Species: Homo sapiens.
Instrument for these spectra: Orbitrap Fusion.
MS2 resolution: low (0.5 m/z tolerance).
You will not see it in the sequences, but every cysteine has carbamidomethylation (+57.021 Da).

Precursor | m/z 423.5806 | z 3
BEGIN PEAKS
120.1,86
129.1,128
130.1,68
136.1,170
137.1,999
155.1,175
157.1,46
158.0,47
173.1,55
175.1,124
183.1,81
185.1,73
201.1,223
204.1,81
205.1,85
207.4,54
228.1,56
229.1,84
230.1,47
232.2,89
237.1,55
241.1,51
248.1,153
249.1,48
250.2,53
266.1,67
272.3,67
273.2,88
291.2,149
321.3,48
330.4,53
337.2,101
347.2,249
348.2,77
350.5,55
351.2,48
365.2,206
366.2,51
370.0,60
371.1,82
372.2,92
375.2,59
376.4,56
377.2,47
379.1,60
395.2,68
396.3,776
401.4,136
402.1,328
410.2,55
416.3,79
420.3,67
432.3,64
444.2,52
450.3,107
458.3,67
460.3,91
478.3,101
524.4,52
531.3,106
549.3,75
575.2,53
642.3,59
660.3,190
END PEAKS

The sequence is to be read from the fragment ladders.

The precursor ion (m/z 423.5806, charge 3+) has a neutral mass of 1267.720 Da.

Reading the y ions from the C-terminus, with water plus a proton (19.018) as the start:
y(n) 155.1: +136.1 = an unread stretch
y(n) 291.2: +136.1 = an unread stretch
y(n) 420.3: +129.1 = E
y(n) 549.3: +129.0 = E
Beyond the last y ion, up to the whole peptide (MH+): 719.4 = an unread stretch

b series (read from the N-terminus; start 1.007, a proton):
b(n) 250.2: +249.2 = an unread stretch
b(n) 365.2: +115.0 = D
b(n) 478.3: +113.1 = L/I

From b 478.3, y 549.3 and the neutral mass: 242.1 = a gap, perhaps E + L/I, or K/Q + N

Putting the steps together: {249.2}DL{242.1}EE{136.1}{136.1}. This is not a full sequence. I and L are not distinguished.

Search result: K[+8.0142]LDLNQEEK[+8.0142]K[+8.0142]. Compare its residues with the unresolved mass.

249.2 = K[+8.0142]L (calculated 249.193)
242.1 = NQ (calculated 242.102)
136.1 = K[+8.0142] (calculated 136.109)
136.1 = K[+8.0142] (calculated 136.109)
The peptide's calculated mass is 1267.720 Da.

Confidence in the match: very high
Matched peaks: 137.1 y1-H2O; 155.1 y1; 183.1 b3²⁺; 232.2 b2-H2O; 250.2 b2; 273.2 y2-H2O; 291.2 y2; 337.2 a3; 347.2 b3-H2O; 365.2 b3; 366.2 b3+i; 396.3 y6²⁺; 420.3 y3; 450.3 a4; 460.3 b4-H2O; 478.3 b4; 531.3 y4-H2O; 549.3 y4